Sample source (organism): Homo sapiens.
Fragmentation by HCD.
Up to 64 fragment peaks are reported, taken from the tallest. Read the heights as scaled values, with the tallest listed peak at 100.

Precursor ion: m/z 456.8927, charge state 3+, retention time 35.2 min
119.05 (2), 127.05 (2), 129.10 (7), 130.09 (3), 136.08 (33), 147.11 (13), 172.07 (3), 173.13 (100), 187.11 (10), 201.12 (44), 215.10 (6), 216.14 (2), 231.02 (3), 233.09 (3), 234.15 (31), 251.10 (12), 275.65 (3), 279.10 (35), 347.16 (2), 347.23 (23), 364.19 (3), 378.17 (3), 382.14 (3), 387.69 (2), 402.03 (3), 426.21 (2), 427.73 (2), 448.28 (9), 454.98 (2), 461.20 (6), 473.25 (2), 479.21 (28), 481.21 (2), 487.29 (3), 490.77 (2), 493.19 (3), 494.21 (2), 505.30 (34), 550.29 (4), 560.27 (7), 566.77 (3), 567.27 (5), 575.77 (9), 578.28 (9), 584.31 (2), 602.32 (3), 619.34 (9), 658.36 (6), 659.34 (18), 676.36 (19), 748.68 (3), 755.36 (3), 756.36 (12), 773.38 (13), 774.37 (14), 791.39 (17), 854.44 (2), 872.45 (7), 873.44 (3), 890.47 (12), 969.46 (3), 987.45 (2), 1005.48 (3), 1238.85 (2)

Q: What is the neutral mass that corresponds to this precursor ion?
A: (m/z − 1.00728) × 3 = 1367.656 Da.

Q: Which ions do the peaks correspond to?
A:
m/z 147.11: y1
m/z 234.15: y2
m/z 347.23: y3
m/z 448.28: y4
m/z 505.30: y5
m/z 619.34: y6
m/z 676.36: y7
m/z 791.39: y8
m/z 890.47: y9
m/z 1005.48: y10
m/z 201.12: b2
m/z 364.19: b3
m/z 479.21: b4
m/z 578.28: b5
m/z 129.10: y1-H2O
m/z 130.09: y1-NH3
m/z 216.14: y2-H2O
m/z 487.29: y5-H2O
m/z 602.32: y6-NH3
m/z 658.36: y7-H2O
m/z 659.34: y7-NH3
m/z 773.38: y8-H2O
m/z 774.37: y8-NH3
m/z 387.69: y8-NH3^2+
m/z 872.45: y9-H2O
m/z 873.44: y9-NH3
m/z 575.77: y11-H2O^2+
m/z 461.20: b4-H2O
m/z 560.27: b5-H2O
m/z 173.13: a2
m/z 550.29: a5
m/z 172.07: internal-GN
m/z 187.11: internal-DV-CO
m/z 215.10: internal-DV
m/z 251.10: internal-YD-CO
m/z 279.10: internal-YD
m/z 493.19: internal-YDVD
m/z 136.08: immonium Y

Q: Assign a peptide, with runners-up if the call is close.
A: SLYDVDGNGTISK
Assignment confidence: very strong, 99%

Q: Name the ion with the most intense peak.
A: m/z 173.13 = a2; the first 2 residues (SL), charge 1+, minus CO.